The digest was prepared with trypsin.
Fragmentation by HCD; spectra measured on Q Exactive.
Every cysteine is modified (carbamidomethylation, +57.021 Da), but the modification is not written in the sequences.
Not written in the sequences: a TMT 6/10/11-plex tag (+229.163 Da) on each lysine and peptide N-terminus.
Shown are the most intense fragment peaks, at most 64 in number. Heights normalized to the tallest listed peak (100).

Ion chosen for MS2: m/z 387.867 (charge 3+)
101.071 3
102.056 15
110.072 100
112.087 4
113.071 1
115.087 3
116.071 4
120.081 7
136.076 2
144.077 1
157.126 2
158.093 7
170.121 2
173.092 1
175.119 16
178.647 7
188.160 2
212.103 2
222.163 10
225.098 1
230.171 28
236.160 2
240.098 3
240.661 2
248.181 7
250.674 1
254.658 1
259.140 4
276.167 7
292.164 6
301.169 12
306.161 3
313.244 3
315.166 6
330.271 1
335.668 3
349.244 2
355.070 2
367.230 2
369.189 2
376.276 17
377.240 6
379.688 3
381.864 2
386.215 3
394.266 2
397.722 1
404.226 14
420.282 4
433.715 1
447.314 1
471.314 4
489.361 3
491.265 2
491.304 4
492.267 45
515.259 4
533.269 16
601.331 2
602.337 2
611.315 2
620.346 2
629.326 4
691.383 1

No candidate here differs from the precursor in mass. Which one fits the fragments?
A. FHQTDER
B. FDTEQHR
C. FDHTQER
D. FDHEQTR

D (FDHEQTR). Matched b and y ions per candidate: 2 for A, 4 for B, 7 for C and 10 for D.

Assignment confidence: high, 99%
Fragment assignments:
101.071 → imm Q
102.056 → imm E
110.072 → imm H
112.087 → imm R-NH3
120.081 → imm F
158.093 → y1-NH3
175.119 → y1
230.171 → intact tag
259.140 → y2-NH3
276.167 → y2
306.161 → b3-H2O++
315.166 → b3++
335.668 → y5++
349.244 → a1
377.240 → b1
379.688 → b4++
381.864 → p-H2O+++
386.215 → y3-H2O
404.226 → y3
492.267 → b2
515.259 → y4-H2O
533.269 → y4
601.331 → a3
611.315 → b3-H2O
629.326 → b3